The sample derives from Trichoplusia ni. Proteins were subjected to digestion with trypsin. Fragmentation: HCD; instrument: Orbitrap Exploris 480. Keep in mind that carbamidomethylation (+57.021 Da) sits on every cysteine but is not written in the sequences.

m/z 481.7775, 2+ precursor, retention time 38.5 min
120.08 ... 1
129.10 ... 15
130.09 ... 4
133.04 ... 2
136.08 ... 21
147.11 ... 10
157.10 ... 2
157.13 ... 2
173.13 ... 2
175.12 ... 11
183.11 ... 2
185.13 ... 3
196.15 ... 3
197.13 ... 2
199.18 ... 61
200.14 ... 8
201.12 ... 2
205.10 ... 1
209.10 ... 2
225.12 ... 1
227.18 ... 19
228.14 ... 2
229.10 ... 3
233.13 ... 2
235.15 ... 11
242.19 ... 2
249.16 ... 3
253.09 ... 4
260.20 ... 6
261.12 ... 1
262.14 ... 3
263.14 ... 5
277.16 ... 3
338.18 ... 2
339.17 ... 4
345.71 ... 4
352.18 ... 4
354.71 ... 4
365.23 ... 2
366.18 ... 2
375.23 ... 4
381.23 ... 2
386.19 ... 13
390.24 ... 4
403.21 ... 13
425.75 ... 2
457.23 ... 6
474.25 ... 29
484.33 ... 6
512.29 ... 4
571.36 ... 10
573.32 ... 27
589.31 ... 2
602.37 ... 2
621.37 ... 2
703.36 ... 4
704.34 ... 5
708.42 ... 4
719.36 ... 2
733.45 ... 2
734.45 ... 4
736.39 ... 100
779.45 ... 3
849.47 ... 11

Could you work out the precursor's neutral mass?
Evaluating 2 × (m/z − 1.00728) gives 961.540 Da.

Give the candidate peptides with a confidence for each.
IIYVAPMR
Match probability: 99%
Alternatives: none found

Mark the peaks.
imm. Y at 136.08 | y1 at 175.12 | a2 at 199.18 | b2 at 227.18 | int(PM) at 229.10 | int(YV-28) at 235.15 | int(IY-28) at 249.16 | int(YV) at 263.14 | int(IY) at 277.16 | y3-17 at 386.19 | b3 at 390.24 | y3 at 403.21 | y4-17 at 457.23 | y4 at 474.25 | y5 at 573.32 | y6-17 at 719.36 | y6 at 736.39 | y7 at 849.47